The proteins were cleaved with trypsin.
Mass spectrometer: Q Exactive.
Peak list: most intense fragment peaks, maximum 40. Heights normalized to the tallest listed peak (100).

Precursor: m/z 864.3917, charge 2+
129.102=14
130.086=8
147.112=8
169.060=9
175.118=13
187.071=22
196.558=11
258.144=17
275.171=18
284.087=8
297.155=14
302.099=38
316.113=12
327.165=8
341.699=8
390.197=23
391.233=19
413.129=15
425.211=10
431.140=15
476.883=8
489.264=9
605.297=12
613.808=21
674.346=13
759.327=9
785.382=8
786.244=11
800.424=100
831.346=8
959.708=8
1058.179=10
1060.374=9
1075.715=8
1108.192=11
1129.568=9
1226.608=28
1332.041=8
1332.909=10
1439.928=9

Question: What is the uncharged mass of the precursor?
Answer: 1726.769 Da, where the mass equals 2 times (m/z − 1.00728).

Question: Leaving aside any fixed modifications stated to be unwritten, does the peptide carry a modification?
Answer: Yes, the peptide bears acetylation on the N-terminus.

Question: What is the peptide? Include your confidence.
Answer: [Acetyl]-SGEDAPAQQQNAVDQK (prob. 99%)

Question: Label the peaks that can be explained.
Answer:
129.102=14 y1-H2O
130.086=8 y1-NH3
147.112=8 y1
169.060=9 b2-H2O
175.118=13 n/a
187.071=22 b2
196.558=11 n/a
258.144=17 y2-NH3
275.171=18 y2
284.087=8 internal-GED-H2O
297.155=14 internal-PAQ
302.099=38 internal-GED
316.113=12 b3
327.165=8 n/a
341.699=8 n/a
390.197=23 y3
391.233=19 n/a
413.129=15 b4-H2O
425.211=10 internal-PAQQ
431.140=15 b4
476.883=8 n/a
489.264=9 y4
605.297=12 y11-NH3^2
613.808=21 y11^2
674.346=13 y6
759.327=9 n/a
785.382=8 y7-NH3
786.244=11 n/a
800.424=100 n/a
831.346=8 n/a
959.708=8 n/a
1058.179=10 n/a
1060.374=9 n/a
1075.715=8 n/a
1108.192=11 n/a
1129.568=9 n/a
1226.608=28 y11
1332.041=8 n/a
1332.909=10 n/a
1439.928=9 n/a